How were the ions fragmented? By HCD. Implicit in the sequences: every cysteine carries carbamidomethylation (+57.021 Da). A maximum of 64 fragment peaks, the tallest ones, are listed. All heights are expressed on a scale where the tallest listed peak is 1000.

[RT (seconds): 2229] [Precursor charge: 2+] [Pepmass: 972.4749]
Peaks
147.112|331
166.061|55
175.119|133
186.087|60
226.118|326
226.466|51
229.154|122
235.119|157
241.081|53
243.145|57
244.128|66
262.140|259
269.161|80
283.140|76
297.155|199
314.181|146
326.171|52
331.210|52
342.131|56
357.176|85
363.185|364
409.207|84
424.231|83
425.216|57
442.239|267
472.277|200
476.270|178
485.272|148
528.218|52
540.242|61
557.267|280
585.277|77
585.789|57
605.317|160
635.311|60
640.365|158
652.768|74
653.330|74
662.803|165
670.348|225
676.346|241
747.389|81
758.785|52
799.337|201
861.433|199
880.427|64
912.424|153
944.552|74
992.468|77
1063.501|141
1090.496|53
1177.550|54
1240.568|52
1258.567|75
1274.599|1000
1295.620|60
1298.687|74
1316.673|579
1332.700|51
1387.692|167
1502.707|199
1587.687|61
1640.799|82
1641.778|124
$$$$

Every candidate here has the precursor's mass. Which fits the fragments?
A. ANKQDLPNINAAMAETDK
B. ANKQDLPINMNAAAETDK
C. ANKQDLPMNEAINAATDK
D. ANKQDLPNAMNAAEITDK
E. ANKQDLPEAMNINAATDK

D, ANKQDLPNAMNAAEITDK. Looking at matched b and y ions, we get 13 for A, 12 for B, 12 for C, 19 for D and 12 for E.

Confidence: 0.99
Assigned peaks: y1 (147.112); b2 (186.087); NK internal (243.145); y2-18 (244.128); y2 (262.140); PNA internal (283.140); b3-17 (297.155); b3 (314.181); DLP internal (326.171); QDL internal (357.176); y3 (363.185); b4-18 (424.231); b4-17 (425.216); b4 (442.239); y4 (476.270); KQDL internal (485.272); PNAMN internal (528.218); b5-17 (540.242); b5 (557.267); y5 (605.317); b6-17 (653.330); b6 (670.348); y6 (676.346); y7 (747.389); y8 (861.433); y9 (992.468); y10 (1063.501); y11 (1177.550); y12 (1274.599); y13 (1387.692); y14 (1502.707)